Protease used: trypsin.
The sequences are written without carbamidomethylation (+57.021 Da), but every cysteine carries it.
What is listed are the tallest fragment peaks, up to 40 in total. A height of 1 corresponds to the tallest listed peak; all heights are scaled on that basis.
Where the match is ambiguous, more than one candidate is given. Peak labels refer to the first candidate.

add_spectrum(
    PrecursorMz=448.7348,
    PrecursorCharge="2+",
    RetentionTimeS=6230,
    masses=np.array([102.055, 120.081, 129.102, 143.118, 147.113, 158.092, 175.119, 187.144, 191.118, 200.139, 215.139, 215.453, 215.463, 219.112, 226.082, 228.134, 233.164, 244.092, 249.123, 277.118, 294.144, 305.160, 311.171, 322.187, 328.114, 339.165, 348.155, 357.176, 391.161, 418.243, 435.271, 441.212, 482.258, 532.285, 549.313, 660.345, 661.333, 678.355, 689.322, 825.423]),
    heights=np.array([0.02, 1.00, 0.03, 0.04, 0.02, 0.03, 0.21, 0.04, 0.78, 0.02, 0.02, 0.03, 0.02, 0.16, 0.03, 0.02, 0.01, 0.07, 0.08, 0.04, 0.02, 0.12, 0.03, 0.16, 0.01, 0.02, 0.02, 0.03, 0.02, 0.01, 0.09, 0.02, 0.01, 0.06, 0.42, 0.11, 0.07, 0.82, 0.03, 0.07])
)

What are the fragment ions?
175.119 y1 | 322.187 y2 | 435.271 y3 | 549.313 y4 | 678.355 y5 | 825.423 y6 | 219.112 b2 | 348.155 b3 | 158.092 y1-17 | 305.160 y2-17 | 418.243 y3-17 | 532.285 y4-17 | 660.345 y5-18 | 661.333 y5-17 | 191.118 a2 | 200.139 internal NI-28 | 226.082 internal EN-18 | 228.134 internal NI | 244.092 internal EN | 249.123 internal FE-28 | 277.118 internal FE | 339.165 internal ENI-18 | 357.176 internal ENI | 391.161 internal FEN | 102.055 E immonium | 120.081 F immonium

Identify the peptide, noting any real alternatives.
AFENIFR (confidence 99%)

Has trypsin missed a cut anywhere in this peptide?
Missed cleavages: none.

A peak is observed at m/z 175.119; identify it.
The signal at m/z 175.119 is annotated y1: the last residue (R), charge 1+.

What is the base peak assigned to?
Assignment for m/z 120.081: F immonium, i.e. the immonium ion of phenylalanine.

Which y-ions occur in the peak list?
y1, y2, y3, y4, y5 and y6.